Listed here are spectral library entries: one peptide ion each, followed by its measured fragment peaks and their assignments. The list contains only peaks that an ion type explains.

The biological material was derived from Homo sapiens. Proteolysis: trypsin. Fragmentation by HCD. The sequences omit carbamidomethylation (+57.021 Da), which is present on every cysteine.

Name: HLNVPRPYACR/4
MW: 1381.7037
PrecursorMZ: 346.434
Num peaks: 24
110.072 644 immonium H
112.087 137 immonium R-NH3
133.043 113 immonium C(cam)
136.076 177 immonium Y
158.093 114 y(1)-NH3
175.119 420 y(1)
223.155 219 a(2)
232.075 34 int(AC)
233.140 29 b(2)-H2O
251.150 737 b(2)
254.161 545 int(PR)
318.124 107 y(2)-NH3
335.150 431 y(2)
348.167 36 b(3)-NH3
365.193 999 b(3)
406.187 379 y(3)
460.232 418 y(7)^2+
464.262 40 b(4)
489.269 31 b(8)^2+
514.278 38 int(PRPY)
569.250 89 y(4)
585.314 44 int(PRPYA)
649.276 35 y(5)-NH3
666.303 821 y(5)
How sure: confident, 99%

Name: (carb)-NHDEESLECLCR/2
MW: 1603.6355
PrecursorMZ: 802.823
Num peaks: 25
253.092 60 int(HD)
278.087 71 b(2)-NH3
295.114 151 b(2)
335.148 78 y(2)
393.114 152 b(3)-NH3
410.141 153 b(3)
448.232 47 y(3)
522.156 99 b(4)-NH3
539.182 85 b(4)
608.264 167 y(4)
651.198 99 b(5)-NH3
668.223 73 b(5)
715.291 51 y(11)-H2O^2+
724.298 506 y(11)^2+
737.309 188 y(5)
793.815 70 precursor-H2O^2+
794.309 999 precursor-NH3^2+
850.391 132 y(6)
937.420 338 y(7)
980.351 39 b(8)-NH3
1066.462 238 y(8)
1177.501 39 y(9)-H2O
1195.504 328 y(9)
1292.529 26 y(10)-H2O
1310.531 439 y(10)
How sure: confident, 99%

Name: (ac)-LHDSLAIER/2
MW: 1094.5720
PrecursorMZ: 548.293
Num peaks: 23
102.055 33 immonium E
110.071 201 immonium H
128.107 236 a(1)
173.129 29 int(SL-CO)
175.119 126 y(1)
201.124 45 int(SL)
253.094 28 int(HD)
265.167 92 a(2)
275.150 138 b(2)-H2O
287.135 29 y(2)-NH3
293.160 119 b(2)
390.177 72 b(3)-H2O
408.191 51 b(3)
417.247 29 y(3)
461.748 28 y(8)-H2O^2+
470.746 843 y(8)^2+
477.213 37 b(4)-H2O
488.285 92 y(4)
539.288 490 precursor-H2O^2+
601.375 54 y(5)
688.398 240 y(6)
803.426 999 y(7)
940.486 198 y(8)
How sure: confident, 99%

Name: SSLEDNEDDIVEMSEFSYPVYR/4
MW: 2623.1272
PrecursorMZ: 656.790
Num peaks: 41
120.081 98 immonium F
136.076 318 immonium Y
169.134 39 int(PV-CO)
175.119 53 y(1)
197.129 11 int(PV)
199.072 50 int(SE-H2O)
201.123 56 int(SL)
217.082 63 int(SE)
229.119 92 int(DI)
267.656 80 y(4)^2+
270.144 65 b(3)-H2O
277.119 11 int(EF)
321.156 11 y(2)-NH3
330.113 55 int(EMS-H2O)
338.182 85 y(2)
346.140 20 int(SEF-H2O)
348.122 25 int(EMS)
349.188 11 y(5)^2+
364.151 41 int(SEF)
417.198 45 b(4)
437.252 90 y(3)
474.145 21 int(DNED)
517.281 34 y(4)-NH3
532.226 25 b(5)
534.304 999 y(4)
646.270 19 b(6)
697.367 158 y(5)
758.284 27 b(7)-NH3
775.308 25 b(7)
784.400 207 y(6)
931.469 135 y(7)
987.362 21 b(9)-H2O
988.345 25 b(9)-NH3
1005.365 180 b(9)
1060.508 22 y(8)
1100.431 33 b(10)-H2O
1101.423 43 b(10)-NH3
1118.454 70 b(10)
1147.543 59 y(9)
1217.514 11 b(11)
1346.556 20 b(12)
How sure: confident, 99%

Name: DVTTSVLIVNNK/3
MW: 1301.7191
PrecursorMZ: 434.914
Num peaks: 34
129.102 117 y(1)-H2O
130.086 115 y(1)-NH3
147.113 71 y(1)
175.108 87 int(TT-CO)
185.092 126 int(TT-H2O)
185.164 61 int(VL-CO)
187.108 999 a(2)
199.181 150 int(LI-CO)
203.102 133 int(TT)
213.160 39 int(VL)
214.118 64 int(VN)
215.102 177 b(2)
227.175 67 int(LI)
229.093 57 int(NN)
243.145 26 y(2)-H2O
244.129 108 y(2)-NH3
261.156 187 y(2)
298.141 55 b(3)-H2O
300.192 30 int(SVL)
316.150 95 b(3)
327.201 34 int(IVN)
358.171 145 y(3)-NH3
375.198 499 y(3)
399.186 80 b(4)-H2O
457.241 82 y(4)-NH3
474.267 990 y(4)
486.220 201 b(5)-H2O
504.229 26 b(5)
585.284 162 b(6)-H2O
587.351 775 y(5)
698.372 27 b(7)-H2O
700.435 410 y(6)
799.501 31 y(7)
886.535 185 y(8)
How sure: confident, 99%

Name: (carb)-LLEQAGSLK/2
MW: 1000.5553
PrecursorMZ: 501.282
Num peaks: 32
101.071 53 immonium Q
102.055 36 immonium E
129.102 999 a(1)
130.086 70 y(1)-NH3
147.112 224 y(1)
157.097 710 b(1)
173.128 62 int(SL-CO)
200.103 22 int(QA)
201.122 39 int(SL)
215.139 85 int(LE-CO)
240.097 91 int(EQ-H2O)
242.185 41 a(2)
243.133 109 int(LE)
258.108 59 int(EQ)
260.196 73 y(2)
270.181 138 b(2)
329.218 23 y(3)-H2O
344.155 26 int(QAGS)
347.228 85 y(3)
371.192 49 int(LEQ)
386.238 50 y(4)-H2O
399.223 51 b(3)
404.249 250 y(4)
457.276 43 y(5)-H2O
475.287 343 y(5)
585.334 85 y(6)-H2O
586.317 238 y(6)-NH3
603.344 245 y(6)
714.376 237 y(7)-H2O
732.387 779 y(7)
827.461 50 y(8)-H2O
845.472 499 y(8)
How sure: confident, 99%